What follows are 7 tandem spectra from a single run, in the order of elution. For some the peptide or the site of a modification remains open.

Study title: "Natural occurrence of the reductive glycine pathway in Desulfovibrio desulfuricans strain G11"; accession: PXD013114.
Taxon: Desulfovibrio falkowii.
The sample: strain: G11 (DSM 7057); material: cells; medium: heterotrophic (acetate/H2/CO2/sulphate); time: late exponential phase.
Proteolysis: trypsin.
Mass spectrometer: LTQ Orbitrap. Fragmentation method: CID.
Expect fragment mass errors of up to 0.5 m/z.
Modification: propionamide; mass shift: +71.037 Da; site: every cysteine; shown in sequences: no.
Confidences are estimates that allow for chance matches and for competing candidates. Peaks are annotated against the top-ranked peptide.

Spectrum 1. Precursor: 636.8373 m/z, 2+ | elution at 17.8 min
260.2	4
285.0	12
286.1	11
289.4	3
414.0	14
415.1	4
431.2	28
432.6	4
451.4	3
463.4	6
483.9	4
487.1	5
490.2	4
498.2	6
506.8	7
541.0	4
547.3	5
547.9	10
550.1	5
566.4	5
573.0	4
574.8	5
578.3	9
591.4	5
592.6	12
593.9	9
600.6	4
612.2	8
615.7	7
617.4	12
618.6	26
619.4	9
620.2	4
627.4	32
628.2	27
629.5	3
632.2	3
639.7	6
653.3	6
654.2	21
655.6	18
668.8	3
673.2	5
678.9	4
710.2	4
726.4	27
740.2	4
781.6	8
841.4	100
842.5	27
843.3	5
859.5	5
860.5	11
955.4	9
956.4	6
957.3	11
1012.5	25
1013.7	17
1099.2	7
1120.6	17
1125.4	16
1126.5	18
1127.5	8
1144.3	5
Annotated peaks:
y2+: 260.2
y4+: 431.2
y6+: 617.4
y8+: 860.5
b6+: 655.6
b7+: 726.4
b8+: 841.4
b9+: 955.4
b10+: 1012.5
b11+: 1125.4
a5+: 498.2
precursor-H2O++: 627.4
b8+ isotope: 842.5
b9+ isotope: 956.4
b10+ isotope: 1013.7
Sequence: AAIRNEADNGLK at M+1
Confidence in the match: 0.99
Formula: C52H90N18O19; Bonds covered: 7 of 11; From protein: Peptidyl-prolyl cis-trans isomerase (Defa_17950, A0ABQ0E9F6)

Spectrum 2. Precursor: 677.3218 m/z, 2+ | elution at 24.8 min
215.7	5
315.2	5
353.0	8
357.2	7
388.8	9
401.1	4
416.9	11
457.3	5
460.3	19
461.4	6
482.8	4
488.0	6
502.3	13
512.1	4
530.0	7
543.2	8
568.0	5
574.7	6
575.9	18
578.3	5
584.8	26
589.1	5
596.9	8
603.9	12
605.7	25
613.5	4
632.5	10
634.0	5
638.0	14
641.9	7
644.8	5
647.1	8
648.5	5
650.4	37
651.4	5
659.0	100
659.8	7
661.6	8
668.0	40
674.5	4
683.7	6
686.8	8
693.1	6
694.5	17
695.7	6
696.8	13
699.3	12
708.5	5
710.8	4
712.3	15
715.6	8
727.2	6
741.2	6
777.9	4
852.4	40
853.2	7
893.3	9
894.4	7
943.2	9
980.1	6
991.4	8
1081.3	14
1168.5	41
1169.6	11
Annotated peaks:
y4+: 460.3
y7+: 852.4
y9+: 1081.3
y10+: 1168.5
y10++: 584.8
b8+: 893.3
y10-H2O++: 575.9
y11-H2O++: 632.5
b9-NH3+: 991.4
precursor-H2O++: 668.0
y4+ isotope: 461.4
y7+ isotope: 853.2
y10+ isotope: 1169.6
Sequence: ALSTQYNDDPTK at M+1
Confidence in the match: 0.99
Formula: C57H89N15O23; Bonds covered: 4 of 11; From protein: 3-oxoacyl-[acyl-carrier-protein] synthase 2 (fabF, A0ABQ0E691)

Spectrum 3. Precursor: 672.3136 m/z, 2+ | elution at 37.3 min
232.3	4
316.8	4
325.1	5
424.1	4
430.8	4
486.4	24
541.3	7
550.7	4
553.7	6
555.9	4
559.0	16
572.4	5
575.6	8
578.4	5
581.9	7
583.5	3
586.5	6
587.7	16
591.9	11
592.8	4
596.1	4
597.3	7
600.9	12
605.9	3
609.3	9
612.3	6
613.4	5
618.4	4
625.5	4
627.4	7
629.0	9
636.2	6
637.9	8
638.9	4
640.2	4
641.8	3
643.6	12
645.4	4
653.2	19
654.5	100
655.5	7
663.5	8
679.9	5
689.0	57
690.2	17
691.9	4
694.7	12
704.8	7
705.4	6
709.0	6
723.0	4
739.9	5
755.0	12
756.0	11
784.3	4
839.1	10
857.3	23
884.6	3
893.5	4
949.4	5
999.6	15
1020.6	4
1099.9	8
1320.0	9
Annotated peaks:
y4+: 486.4
y6+: 654.5
y8+: 884.6
y9+: 999.6
b6+: 689.0
b8+: 857.3
y6-H2O+: 636.2
y6+ isotope: 655.5
b6+ isotope: 690.2
Sequence: DLDDETPAPVDR at M+1
Confidence in the match: 0.60
Competing matches: something else (0.40)

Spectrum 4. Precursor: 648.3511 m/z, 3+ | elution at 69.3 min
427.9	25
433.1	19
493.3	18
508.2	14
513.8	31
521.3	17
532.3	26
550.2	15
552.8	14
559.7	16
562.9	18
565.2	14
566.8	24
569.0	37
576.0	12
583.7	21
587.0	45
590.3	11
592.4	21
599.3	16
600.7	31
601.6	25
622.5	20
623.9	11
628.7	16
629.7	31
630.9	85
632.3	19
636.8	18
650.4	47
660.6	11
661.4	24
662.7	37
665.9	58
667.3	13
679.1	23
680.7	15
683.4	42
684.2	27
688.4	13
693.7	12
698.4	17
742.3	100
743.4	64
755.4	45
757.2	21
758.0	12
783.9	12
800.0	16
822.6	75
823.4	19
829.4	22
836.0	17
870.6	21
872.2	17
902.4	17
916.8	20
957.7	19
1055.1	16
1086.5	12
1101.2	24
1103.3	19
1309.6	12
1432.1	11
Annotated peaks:
y4+: 433.1
y5+: 532.3
y7+: 742.3
y9+: 957.7
y12++: 660.6
y16++: 822.6
y17++: 872.2
b10++: 493.3
b11+: 1086.5
b12++: 600.7
b15++: 755.4
Sequence: AKVPGIGTSCTNPLVTQGK at M+1
Confidence in the match: 0.99
Formula: C83H144N24O27S; Bonds covered: 8 of 18; From protein: ABC transporter substrate-binding protein (Defa_13500, A0ABQ0E841)

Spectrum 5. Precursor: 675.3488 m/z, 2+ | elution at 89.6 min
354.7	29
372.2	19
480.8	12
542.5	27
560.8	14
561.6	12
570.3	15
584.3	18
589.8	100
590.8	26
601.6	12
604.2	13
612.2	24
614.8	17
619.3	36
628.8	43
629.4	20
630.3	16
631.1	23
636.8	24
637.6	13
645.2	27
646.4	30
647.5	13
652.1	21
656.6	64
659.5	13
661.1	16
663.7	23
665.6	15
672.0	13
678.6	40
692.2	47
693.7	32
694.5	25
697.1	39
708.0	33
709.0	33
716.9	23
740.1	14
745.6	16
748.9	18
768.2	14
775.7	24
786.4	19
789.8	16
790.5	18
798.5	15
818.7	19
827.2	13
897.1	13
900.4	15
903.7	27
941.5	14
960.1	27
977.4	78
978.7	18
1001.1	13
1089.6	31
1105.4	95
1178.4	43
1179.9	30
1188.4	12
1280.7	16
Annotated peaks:
y3+: 372.2
y5+: 542.5
y7+: 786.4
y8+: 900.4
y10+: 1178.4
y10++: 589.8
b9+: 977.4
b10+: 1105.4
Sequence: AVYDNMLGLQPK at M+1
Confidence in the match: 0.99
Formula: C60H97N15O18S; Bonds covered: 6 of 11; From protein: Pyruvate:ferredoxin oxidoreductase (nifJ, A0ABQ0EAY1)

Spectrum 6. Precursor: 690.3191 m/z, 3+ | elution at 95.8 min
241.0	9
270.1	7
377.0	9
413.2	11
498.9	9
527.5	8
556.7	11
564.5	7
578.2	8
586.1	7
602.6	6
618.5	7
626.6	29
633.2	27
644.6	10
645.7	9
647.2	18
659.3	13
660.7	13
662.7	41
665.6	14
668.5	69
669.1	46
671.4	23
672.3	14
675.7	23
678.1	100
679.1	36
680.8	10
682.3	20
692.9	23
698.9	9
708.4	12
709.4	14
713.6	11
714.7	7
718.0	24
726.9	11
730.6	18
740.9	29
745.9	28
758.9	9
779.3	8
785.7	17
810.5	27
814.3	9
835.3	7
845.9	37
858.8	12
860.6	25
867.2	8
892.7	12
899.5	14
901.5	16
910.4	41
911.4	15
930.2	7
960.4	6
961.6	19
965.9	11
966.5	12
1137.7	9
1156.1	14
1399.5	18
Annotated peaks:
y13++: 660.7
y15++: 745.9
y16++: 810.5
y18++: 910.4
b5+: 578.2
b10++: 586.1
b15++: 785.7
b19++: 961.6
y14-H2O++: 708.4
y18-H2O++: 901.5
Sequence: M(ox)TTVEGLFTCADGVGASGHK at M+1
Confidence in the match: 0.75
Competing matches: something else (0.25)

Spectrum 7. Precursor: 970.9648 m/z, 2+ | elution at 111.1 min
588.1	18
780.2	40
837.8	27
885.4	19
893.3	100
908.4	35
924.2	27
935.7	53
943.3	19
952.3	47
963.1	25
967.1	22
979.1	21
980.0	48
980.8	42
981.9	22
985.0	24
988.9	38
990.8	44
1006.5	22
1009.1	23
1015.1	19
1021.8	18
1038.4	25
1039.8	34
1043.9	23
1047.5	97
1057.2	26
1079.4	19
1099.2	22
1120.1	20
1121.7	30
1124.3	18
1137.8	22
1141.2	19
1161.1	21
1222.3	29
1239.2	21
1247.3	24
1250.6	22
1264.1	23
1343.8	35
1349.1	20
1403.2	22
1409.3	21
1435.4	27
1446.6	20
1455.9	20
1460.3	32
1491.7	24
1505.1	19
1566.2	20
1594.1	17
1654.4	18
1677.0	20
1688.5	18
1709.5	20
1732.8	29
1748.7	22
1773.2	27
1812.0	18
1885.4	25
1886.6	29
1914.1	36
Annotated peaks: no ion series assigned
Sequence: unknown